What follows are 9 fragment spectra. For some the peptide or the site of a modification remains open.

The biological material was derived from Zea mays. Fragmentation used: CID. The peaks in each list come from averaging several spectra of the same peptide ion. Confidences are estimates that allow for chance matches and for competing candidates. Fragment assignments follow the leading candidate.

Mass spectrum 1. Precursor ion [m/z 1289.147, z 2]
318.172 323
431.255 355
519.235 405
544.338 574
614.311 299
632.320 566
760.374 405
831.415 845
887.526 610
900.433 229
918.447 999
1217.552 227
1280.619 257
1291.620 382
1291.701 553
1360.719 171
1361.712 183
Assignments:
318.172 → y3 +GNK
431.255 → y4 +L
544.338 → y5 +L
887.526 → y8 +PFV
1360.719 → y12
519.235 → b4
632.320 → b5 +I
760.374 → b6 +Q
831.415 → b7 +A
918.447 → b8 +S
1217.552 → b11 +PSD
614.311 → b5-H2O
900.433 → b8-H2O
1280.619 → parent-NH3(2+)
1361.712 → y12+i
Peptide call: EEFLIQASPSDPDNFPFVLLGNK (prob. 90%)

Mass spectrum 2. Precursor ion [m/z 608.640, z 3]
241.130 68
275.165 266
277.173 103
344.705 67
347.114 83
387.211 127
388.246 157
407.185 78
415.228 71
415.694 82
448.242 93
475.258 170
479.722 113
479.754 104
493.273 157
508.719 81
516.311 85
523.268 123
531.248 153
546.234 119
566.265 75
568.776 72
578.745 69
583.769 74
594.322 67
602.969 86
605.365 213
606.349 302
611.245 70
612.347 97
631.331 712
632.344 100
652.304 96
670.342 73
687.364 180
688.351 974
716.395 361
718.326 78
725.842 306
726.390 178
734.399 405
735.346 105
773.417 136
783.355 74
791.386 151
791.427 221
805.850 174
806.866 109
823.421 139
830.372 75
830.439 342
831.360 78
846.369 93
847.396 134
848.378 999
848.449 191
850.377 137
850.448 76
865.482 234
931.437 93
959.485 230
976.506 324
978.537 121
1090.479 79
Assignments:
275.165 → y3 +GAK
388.246 → y4 +I
516.311 → y5 +Q
631.331 → y6 +N[+0.9840]
688.351 → y7 +G
848.378 → y8 +C[+57.0215]
1090.479 → y11 +GGQ
791.386 → y15(2+)
493.273 → b4
606.349 → b5 +I
734.399 → b6 +Q
791.427 → b7 +G
848.449 → b8 +G
976.506 → b9 +Q
568.776 → b10(2+) +C[+57.0215]
831.360 → y8-NH3
508.719 → y10-NH3(2+)
475.258 → b4-H2O
716.395 → b6-H2O
773.417 → b7-H2O
387.211 → b7-H2O(2+)
830.439 → b8-H2O
959.485 → b9-NH3
479.754 → b9-H2O(2+)
830.372 → b16-H2O(2+)
602.969 → parent-NH3(3+)
632.344 → y6+i
Peptide call: EILHIQGGQC[+57.0215]GN[+0.9840]QIGAK (prob. 90%); or EILHIQGGQC[+57.0215]GNQ[+0.9840]IGAK (prob. 10%)
The fragments leave the site open.

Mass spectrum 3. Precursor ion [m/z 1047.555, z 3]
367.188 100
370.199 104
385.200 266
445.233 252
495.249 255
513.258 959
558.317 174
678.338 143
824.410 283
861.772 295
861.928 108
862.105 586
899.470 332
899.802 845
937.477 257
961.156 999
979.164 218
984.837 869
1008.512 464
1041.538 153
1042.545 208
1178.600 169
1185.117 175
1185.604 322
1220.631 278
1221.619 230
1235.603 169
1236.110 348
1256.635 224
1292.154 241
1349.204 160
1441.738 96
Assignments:
445.233 → y5
558.317 → y6 +I
385.200 → b4
513.258 → b5 +Q
824.410 → b8 +PDV
1235.603 → b24(2+)
1292.154 → b25(2+) +I
367.188 → b4-H2O
495.249 → b5-H2O
1041.538 → parent-H2O(3+)
370.199 → int. INAA
1236.110 → b24(2+)+i
Peptide call: ELAAQPDVDGFLVGGASLKPEFIDIINAAAV (prob. 60%)

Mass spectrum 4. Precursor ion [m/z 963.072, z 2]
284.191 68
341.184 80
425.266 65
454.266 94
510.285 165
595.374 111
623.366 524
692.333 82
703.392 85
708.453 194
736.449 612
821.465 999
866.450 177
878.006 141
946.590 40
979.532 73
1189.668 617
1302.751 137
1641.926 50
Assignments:
703.392 → y6
866.450 → y7 +Y
979.532 → y8 +L
1189.668 → y10 +PL
1302.751 → y11 +L
1641.926 → y14 +PEI
821.465 → y14(2+)
878.006 → y15(2+) +L
284.191 → b3 +GLL
510.285 → b5 +PE
623.366 → b6 +I
736.449 → b7 +L
946.590 → b9 +PL
595.374 → a6
708.453 → a7
Peptide call: GLLPEILPLLYDQTVIK (prob. 99%)

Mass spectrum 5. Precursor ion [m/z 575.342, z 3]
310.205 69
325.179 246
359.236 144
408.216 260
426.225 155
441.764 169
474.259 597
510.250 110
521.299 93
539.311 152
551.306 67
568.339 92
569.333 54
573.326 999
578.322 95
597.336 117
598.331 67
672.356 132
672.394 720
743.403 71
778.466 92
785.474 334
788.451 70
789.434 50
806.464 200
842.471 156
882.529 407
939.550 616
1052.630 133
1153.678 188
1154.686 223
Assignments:
359.236 → y3 +ALR
474.259 → y4 +D
573.326 → y5 +V
672.394 → y6 +V
882.529 → y8 +PL
441.764 → y8(2+)
1153.678 → y11 +TIG
672.356 → b6
842.471 → b8 +IG
568.339 → y11-H2O(2+)
569.333 → parent-H2O(3+)
310.205 → int. PLV
325.179 → int. PNI
426.225 → int. PNIT
539.311 → int. PNITI
1154.686 → y11+i
Peptide call: FVPNITIGPLVVDALR (prob. 99%)

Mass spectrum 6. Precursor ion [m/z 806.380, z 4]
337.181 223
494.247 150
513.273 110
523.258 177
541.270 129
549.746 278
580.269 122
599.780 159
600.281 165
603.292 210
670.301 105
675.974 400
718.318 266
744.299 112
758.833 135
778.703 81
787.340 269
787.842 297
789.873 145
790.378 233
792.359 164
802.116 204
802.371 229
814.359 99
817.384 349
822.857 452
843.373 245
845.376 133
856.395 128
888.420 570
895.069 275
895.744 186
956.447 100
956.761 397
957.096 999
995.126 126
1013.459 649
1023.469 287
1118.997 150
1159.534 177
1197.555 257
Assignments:
603.292 → y4
718.318 → y5 +D
817.384 → y6 +V
888.420 → y7 +A
494.247 → y8(2+) +V
1159.534 → y10 +GD
580.269 → y10(2+)
758.833 → y13(2+) +NQN[+0.9840]
787.340 → y14(2+) +G
822.857 → y15(2+) +A
1013.459 → y19(2+)
675.974 → y19(3+)
856.395 → y24(3+)
956.761 → y26(3+) +WD
1023.469 → y28(3+) +SI
541.270 → b5
549.746 → b10(2+)
1197.555 → b11 +V
789.873 → b15(2+)
337.181 → b4-H2O
523.258 → b5-H2O
513.273 → a5
802.116 → parent-NH3(4+)
787.842 → y14(2+)+i
790.378 → b15(2+)+i
802.371 → parent-NH3(4+)+i
957.096 → y26(3+)+i
Peptide call: GPSIWDSFAHVPGNIAGNQN[+0.9840]GDVAVDQYHR (prob. 80%); or GPSIWDSFAHVPGNIAGN[+0.9840]QNGDVAVDQYHR (prob. 10%); or GPSIWDSFAHVPGNIAGNQ[+0.9840]NGDVAVDQYHR (prob. 5%)
The fragments leave the site open.

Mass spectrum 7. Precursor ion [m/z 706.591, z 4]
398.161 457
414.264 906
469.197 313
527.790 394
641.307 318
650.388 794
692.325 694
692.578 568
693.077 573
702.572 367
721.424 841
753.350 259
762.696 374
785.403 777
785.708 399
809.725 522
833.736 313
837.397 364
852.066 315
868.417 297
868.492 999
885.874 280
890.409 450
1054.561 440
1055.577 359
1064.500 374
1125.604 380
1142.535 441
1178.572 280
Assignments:
414.264 → y4
650.388 → y6 +HV
721.424 → y7 +A
868.492 → y8 +F
1054.561 → y9 +W
527.790 → y9(2+)
1125.604 → y10 +A
1064.500 → y19(2+)
1142.535 → y21(2+) +GV
785.708 → y22(3+) +A
852.066 → y25(3+) +GAA
890.409 → y26(3+) +N[+0.9840]
692.325 → y27(4+) +P
398.161 → b5
469.197 → b6 +A
753.350 → b10
692.578 → y27(4+)+i
1055.577 → y9+i
Peptide call: GPN[+0.9840]GAAAGVGAQHSQC[+57.0215]YAAWFAHVPGLK (prob. 90%)

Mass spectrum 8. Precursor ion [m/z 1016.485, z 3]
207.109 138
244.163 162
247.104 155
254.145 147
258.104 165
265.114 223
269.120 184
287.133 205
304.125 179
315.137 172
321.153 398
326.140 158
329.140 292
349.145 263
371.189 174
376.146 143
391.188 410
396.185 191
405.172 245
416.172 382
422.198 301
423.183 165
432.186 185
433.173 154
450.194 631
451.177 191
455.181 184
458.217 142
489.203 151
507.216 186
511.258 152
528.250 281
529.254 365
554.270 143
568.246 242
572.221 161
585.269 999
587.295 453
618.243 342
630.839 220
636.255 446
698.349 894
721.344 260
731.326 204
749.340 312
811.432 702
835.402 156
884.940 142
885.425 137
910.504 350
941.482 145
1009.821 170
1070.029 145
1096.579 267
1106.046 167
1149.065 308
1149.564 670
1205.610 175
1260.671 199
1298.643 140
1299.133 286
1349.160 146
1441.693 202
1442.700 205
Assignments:
391.188 → y3 +SER
528.250 → y4 +H
585.269 → y5 +G
698.349 → y6 +L
811.432 → y7 +I
910.504 → y8 +V
1096.579 → y9 +W
885.425 → y15(2+)
349.145 → b4
450.194 → b5 +T
507.216 → b6 +G
636.255 → b7 +E
749.340 → b8 +I
287.133 → y2-NH3
568.246 → y5-NH3
432.186 → b5-H2O
489.203 → b6-H2O
618.243 → b7-H2O
731.326 → b8-H2O
321.153 → a4
422.198 → a5
721.344 → a8
247.104 → int. YT-H2O
265.114 → int. YT
451.177 → int. YTGE
Peptide call: GGAYTGEISAEQ[+0.9840]LVDIGC[+57.0215]Q[+0.9840]WVILGHSER (prob. 99%)

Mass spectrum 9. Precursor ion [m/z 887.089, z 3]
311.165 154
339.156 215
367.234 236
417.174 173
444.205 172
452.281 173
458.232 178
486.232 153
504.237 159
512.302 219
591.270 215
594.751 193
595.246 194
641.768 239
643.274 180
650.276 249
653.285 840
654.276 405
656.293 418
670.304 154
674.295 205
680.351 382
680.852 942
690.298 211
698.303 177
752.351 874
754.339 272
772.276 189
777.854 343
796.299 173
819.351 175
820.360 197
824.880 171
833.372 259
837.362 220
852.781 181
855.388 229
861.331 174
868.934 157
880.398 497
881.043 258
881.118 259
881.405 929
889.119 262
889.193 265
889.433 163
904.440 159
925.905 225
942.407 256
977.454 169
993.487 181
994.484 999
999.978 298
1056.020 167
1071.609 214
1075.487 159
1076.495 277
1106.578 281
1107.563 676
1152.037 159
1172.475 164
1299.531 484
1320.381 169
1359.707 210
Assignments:
653.285 → y5
752.351 → y6 +V
881.405 → y7 +Q[+0.9840]
994.484 → y8 +I
1107.563 → y9 +L
680.852 → y12(2+) +PGV
1152.037 → y20(2+)
504.237 → b4
591.270 → b5 +S
855.388 → b7 +TY
942.407 → b8 +S
1299.531 → b11 +DNQ
977.454 → y8-NH3
339.156 → b3-H2O
486.232 → b4-H2O
674.295 → b6-H2O
837.362 → b7-H2O
367.234 → int. PGVL
Peptide call: EQVFSTYSDNQPGVLIQ[+0.9840]VYEGER (prob. 95%)